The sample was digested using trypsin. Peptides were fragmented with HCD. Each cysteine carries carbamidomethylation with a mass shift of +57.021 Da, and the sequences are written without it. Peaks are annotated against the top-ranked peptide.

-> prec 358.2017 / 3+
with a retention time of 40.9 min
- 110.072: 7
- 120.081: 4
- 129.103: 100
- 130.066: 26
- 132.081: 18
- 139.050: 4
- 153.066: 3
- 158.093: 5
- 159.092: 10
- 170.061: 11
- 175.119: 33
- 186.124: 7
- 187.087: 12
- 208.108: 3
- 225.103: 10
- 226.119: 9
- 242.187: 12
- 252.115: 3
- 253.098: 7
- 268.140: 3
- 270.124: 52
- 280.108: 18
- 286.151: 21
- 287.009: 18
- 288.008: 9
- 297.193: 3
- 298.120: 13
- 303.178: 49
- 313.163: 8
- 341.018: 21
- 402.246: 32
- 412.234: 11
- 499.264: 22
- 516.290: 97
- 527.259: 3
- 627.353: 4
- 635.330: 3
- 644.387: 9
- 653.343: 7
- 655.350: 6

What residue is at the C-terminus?
R, that is, arginine.

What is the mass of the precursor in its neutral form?
1071.583 Da, the result of (m/z minus 1.00728) times 3.

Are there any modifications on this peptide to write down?
No, there is none to report.

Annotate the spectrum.
y1 = 175.119, y2 = 303.178, y3 = 402.246, y4 = 516.290, y5 = 644.387, y1-17 = 158.093, y2-17 = 286.151, y4-17 = 499.264, y5-17 = 627.353, b2-18 = 298.120, b5-18 = 653.343, int LK = 242.187, immonium W = 159.092

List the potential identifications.
EWLKNVQR
Probability: 0.99

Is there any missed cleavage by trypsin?
Cleavage was missed after K4, for a total of 1.

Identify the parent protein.
Procollagen galactosyltransferase 2 (COLGALT2, Q8IYK4), residues 104 to 111.

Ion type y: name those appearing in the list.
y1, y2, y3, y4 and y5.